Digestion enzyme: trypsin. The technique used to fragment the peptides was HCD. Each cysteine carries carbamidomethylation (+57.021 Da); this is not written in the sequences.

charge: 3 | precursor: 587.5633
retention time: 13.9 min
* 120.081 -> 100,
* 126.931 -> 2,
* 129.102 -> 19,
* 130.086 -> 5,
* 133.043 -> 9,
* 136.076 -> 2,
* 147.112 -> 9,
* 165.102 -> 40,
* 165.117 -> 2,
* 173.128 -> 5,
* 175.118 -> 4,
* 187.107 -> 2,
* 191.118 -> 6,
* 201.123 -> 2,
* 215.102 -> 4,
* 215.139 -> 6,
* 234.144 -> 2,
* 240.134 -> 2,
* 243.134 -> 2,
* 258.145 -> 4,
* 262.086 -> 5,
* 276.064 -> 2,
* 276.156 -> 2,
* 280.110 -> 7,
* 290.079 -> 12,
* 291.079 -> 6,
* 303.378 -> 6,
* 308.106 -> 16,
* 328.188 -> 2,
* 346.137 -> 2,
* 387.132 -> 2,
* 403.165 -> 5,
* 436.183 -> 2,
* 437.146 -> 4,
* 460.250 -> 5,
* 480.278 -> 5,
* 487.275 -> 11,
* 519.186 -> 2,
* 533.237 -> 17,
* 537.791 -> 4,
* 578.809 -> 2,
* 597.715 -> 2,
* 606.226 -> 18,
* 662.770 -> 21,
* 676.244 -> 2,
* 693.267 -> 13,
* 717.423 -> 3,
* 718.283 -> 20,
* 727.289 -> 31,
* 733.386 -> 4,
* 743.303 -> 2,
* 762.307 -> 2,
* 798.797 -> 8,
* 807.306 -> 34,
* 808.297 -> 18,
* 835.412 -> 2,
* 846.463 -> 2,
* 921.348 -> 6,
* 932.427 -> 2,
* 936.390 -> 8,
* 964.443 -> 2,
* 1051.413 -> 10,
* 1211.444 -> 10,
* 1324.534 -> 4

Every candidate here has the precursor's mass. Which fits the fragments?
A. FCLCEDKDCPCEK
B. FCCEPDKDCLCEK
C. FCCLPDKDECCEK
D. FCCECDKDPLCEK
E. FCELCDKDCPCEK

E, sequence FCELCDKDCPCEK.

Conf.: confident
Peak assignments: y1 147.112 | y2 276.156 | y3 436.183 | y4 533.237 | y5 693.267 | y6 808.297 | y7 936.390 | y8 1051.413 | y9 1211.444 | y9 2+ 606.226 | y10 1324.534 | y10 2+ 662.770 | y11 2+ 727.289 | y12 2+ 807.306 | b2 308.106 | b3 437.146 | y1-H2O 129.102 | y1-NH3 130.086 | y2-H2O 258.145 | y5-NH3 676.244 | y9-NH3 2+ 597.715 | y11-H2O 2+ 718.283 | a2 280.110 | internal EL-CO 215.139 | internal EL 243.134 | internal CE-CO 262.086 | internal CD 276.064 | internal CE 290.079 | internal PCE 387.132 | internal CEL 403.165 | internal CDKD 519.186 | imm. F 120.081 | imm. C(cam) 133.043